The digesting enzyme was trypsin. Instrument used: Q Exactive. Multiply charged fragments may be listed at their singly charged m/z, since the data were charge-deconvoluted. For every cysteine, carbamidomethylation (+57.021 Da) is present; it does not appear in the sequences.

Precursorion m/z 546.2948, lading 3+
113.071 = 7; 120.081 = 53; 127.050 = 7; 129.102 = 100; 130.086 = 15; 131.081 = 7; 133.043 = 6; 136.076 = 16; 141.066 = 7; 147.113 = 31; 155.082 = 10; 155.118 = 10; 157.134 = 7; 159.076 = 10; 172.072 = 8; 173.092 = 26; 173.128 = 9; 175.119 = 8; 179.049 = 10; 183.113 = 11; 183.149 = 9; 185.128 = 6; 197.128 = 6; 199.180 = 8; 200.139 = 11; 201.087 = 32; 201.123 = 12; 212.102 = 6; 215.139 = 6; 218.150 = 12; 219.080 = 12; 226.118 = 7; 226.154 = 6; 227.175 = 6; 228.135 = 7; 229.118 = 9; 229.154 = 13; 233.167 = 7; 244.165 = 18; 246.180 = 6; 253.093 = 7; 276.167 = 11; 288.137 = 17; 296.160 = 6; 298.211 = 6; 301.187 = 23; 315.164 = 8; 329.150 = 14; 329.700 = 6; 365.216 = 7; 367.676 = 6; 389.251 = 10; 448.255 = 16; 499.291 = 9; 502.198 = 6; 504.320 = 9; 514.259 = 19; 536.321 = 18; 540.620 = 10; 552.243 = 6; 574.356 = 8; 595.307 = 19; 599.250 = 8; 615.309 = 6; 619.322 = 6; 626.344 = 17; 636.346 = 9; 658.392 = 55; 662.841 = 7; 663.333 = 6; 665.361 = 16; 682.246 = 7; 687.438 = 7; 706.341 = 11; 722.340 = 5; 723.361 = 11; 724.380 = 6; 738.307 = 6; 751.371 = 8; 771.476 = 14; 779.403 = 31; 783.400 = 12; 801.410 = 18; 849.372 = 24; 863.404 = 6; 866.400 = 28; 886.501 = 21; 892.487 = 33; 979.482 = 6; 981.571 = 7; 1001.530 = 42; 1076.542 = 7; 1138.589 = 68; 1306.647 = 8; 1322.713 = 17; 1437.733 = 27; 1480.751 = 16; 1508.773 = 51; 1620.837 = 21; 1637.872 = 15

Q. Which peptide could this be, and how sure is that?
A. KAN[+0.9840]ALHDDLPLFGPK (high)

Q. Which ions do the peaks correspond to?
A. 120.081 immonium F, 129.102 y1-H2O, 130.086 y1-NH3, 147.113 y1, 155.082 internal GP, 157.134 internal AL-CO, 183.113 b2-NH3, 185.128 internal AL, 200.139 b2, 201.123 internal DL-CO, 226.154 y2-H2O, 229.118 internal DL, 244.165 y2, 253.093 internal HD, 301.187 y3, 315.164 b3, 329.700 y6^2, 367.676 b7-NH3^2, 448.255 y4, 499.291 b5, 540.620 p-NH3^3, 619.322 b6-NH3, 626.344 y11^2, 636.346 b6, 658.392 y6, 751.371 b7, 771.476 y7, 849.372 b8-NH3, 866.400 b8, 886.501 y8, 979.482 b9, 1001.530 y9, 1076.542 b10, 1138.589 y10, 1322.713 y12, 1437.733 y13, 1508.773 y14

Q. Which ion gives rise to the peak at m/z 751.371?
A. m/z 751.371 represents b7, namely the first 7 residues (KANALHD), charge 1+.